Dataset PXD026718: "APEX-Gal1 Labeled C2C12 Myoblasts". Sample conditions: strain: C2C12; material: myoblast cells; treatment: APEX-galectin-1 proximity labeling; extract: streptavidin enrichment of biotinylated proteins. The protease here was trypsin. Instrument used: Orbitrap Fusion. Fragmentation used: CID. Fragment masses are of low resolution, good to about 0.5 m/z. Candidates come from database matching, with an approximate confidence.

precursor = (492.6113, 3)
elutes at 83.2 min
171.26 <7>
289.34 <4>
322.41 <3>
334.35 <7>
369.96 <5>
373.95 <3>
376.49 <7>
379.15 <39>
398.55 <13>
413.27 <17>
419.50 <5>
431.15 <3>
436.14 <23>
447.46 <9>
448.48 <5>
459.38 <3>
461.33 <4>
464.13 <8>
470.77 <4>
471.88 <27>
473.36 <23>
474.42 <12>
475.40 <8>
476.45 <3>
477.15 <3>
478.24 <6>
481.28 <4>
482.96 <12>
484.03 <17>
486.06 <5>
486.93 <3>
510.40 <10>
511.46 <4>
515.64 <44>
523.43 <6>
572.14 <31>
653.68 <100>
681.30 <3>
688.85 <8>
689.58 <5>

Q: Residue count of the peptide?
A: Residues: 12.

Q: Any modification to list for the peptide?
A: Yes, list a TMT 6/10/11-plex tag on K12.

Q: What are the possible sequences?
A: VAYISFGPHAGK(+229.16)
ID confidence: almost certain, 99%
Also possible: none in contention

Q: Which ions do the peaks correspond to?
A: 171.26 is b2, 334.35 is b3, 376.49 is y1, 398.55 is y6 2+, 436.14 is y10 3+, 447.46 is b4, 471.88 is y7 2+, 515.64 is y8 2+, 572.14 is y9 2+, 653.68 is y10 2+

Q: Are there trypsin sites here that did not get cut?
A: No, none.

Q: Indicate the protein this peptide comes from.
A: Large ribosomal subunit protein eL14 (Rpl14, Q9CR57), residues 12 to 23 (shared; other genes: 1).